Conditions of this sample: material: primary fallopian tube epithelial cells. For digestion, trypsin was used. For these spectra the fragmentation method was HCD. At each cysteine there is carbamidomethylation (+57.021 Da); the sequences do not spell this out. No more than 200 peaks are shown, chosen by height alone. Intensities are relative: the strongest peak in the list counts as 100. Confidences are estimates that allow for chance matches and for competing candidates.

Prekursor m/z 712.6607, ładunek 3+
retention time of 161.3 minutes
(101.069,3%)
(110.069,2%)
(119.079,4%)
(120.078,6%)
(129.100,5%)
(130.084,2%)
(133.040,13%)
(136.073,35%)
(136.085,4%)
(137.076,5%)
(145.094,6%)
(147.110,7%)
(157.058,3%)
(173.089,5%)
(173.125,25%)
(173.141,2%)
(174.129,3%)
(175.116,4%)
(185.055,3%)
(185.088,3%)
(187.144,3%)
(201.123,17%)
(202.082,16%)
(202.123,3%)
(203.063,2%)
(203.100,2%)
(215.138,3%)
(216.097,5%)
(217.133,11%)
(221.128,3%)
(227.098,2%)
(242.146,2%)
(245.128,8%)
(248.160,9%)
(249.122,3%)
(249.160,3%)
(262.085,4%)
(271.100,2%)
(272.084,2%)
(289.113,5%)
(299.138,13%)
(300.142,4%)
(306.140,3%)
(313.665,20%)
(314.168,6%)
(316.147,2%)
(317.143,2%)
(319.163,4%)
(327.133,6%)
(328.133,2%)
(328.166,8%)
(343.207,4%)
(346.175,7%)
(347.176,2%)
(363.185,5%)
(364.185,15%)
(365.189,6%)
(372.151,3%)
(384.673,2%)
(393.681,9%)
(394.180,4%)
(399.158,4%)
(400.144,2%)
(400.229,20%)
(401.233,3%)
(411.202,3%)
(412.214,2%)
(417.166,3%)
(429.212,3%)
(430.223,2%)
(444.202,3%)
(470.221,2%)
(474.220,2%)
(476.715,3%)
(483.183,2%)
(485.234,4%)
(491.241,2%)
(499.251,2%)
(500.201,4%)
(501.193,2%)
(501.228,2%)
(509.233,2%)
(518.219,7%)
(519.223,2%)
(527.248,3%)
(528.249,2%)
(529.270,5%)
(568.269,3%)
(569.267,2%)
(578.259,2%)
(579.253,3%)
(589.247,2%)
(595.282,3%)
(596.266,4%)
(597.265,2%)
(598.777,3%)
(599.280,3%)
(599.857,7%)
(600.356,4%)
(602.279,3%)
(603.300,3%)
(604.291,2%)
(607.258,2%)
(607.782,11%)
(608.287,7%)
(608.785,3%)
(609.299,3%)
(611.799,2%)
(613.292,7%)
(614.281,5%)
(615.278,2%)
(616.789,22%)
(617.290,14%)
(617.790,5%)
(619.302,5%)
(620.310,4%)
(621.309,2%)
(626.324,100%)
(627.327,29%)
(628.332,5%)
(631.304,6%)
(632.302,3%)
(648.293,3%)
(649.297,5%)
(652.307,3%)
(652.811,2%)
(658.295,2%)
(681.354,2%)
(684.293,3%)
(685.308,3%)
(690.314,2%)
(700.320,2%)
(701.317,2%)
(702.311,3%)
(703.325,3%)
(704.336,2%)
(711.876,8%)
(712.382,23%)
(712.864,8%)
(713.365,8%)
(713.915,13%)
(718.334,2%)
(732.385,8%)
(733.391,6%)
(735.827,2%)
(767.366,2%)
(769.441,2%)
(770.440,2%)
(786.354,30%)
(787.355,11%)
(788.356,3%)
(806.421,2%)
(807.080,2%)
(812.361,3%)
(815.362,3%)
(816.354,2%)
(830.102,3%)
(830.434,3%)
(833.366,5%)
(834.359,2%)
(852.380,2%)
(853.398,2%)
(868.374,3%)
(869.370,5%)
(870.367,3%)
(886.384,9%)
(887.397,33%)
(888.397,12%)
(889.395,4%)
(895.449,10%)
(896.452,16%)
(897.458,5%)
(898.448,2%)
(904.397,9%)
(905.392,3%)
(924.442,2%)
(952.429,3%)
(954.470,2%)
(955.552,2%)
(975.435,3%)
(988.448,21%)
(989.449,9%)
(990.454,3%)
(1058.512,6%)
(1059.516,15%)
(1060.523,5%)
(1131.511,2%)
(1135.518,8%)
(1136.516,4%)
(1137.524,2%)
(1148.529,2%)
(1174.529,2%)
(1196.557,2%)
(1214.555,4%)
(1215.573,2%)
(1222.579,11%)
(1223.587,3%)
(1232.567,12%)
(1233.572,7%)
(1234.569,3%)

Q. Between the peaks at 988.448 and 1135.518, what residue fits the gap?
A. With a residue mass of 147.068, phenylalanine (F) matches the gap of 147.070.

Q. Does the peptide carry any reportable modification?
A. No modifications to list.

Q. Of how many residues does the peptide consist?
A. Residues: 20.

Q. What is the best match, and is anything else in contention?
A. SNSQTLSDAPFTTCPEGPAR
ID confidence: almost certain, 99%
Lower-ranked matches: none

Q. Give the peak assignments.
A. 101.069 (imm(Q)), 120.078 (imm(F)), 175.116 (y1), 185.055 (b2-NH3), 187.144 (internal-TL-CO), 201.123 (internal-LS), 202.082 (b2), 203.100 (internal-TT), 215.138 (internal-TL), 216.097 (internal-SQ), 217.133 (internal-PF-CO), 221.128 (internal-FT-CO), 245.128 (internal-PF), 249.122 (internal-FT), 262.085 (internal-TC), 271.100 (b3-H2O), 272.084 (b3-NH3), 289.113 (b3), 313.665 (y6++), 314.168 (y6++ 13C), 316.147 (internal-LSD), 317.143 (internal-SQT), 328.166 (internal-PFT-H2O), 343.207 (y3), 346.175 (internal-PFT), 347.176 (internal-PFT 13C), 384.673 (y7-H2O++), 393.681 (y7++), 394.180 (y7++ 13C), 399.158 (b4-H2O), 400.144 (b4-NH3), 400.229 (y4), 401.233 (y4 13C), 444.202 (y8++), 501.193 (b5-NH3), 518.219 (b5), 519.223 (b5 13C), 529.270 (y5), 607.782 (y11-H2O++), 608.287 (y11-H2O++ 13C), 608.785 (y11-H2O++ 13C2), 609.299 (y6-NH3), 613.292 (b6-H2O), 614.281 (b6-NH3), 616.789 (y11++), 617.290 (y11++ 13C), 617.790 (y11++ 13C2), 626.324 (y6), 627.327 (y6 13C), 628.332 (y6 13C2), 631.304 (b6), 632.302 (b6 13C), 652.307 (y12++), 652.811 (y12++ 13C), 700.320 (b7-H2O), 718.334 (b7), 786.354 (y7), 787.355 (y7 13C), 788.356 (y7 13C2), 833.366 (b8), 886.384 (b9-H2O), 887.397 (y8), 888.397 (y8 13C), 889.395 (y8 13C2), 904.397 (b9), 905.392 (b9 13C), 988.448 (y9), 989.449 (y9 13C), 990.454 (y9 13C2), 1135.518 (y10), 1136.516 (y10 13C), 1137.524 (y10 13C2), 1214.555 (y11-H2O), 1232.567 (y11), 1233.572 (y11 13C), 1234.569 (y11 13C2)